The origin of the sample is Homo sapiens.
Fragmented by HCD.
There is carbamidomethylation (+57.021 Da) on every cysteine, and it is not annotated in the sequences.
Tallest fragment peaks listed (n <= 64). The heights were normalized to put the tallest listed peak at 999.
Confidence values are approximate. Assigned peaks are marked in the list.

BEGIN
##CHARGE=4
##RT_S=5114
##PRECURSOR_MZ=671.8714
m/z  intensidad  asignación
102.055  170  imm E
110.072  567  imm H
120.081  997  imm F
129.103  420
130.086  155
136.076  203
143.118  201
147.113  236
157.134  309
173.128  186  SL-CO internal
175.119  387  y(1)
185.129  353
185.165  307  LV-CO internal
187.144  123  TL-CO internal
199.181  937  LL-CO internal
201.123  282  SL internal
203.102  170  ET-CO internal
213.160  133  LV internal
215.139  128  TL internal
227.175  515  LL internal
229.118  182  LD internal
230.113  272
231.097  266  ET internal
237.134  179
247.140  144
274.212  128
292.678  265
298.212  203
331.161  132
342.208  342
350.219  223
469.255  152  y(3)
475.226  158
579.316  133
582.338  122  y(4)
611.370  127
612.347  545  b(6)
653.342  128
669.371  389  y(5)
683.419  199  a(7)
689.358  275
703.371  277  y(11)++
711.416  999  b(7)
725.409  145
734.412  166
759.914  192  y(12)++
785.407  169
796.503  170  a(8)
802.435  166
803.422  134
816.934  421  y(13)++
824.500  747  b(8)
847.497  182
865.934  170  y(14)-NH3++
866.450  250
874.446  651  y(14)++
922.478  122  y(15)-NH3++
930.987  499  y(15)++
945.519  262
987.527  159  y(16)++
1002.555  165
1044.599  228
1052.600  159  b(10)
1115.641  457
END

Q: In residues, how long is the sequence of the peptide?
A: The peptide has 23 residues.

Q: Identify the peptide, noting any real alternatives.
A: SGPRTLVLLDNLNVRETHSLFFR - 99%

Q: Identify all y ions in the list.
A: y1, y3, y4, y5, y11, y12, y13, y14, y15 and y16.

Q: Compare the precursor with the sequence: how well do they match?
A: Error in ppm: +0.3 (calculated m/z 671.8712).

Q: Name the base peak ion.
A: m/z 711.416, ion b(7), the first 7 residues (SGPRTLV), charge 1+.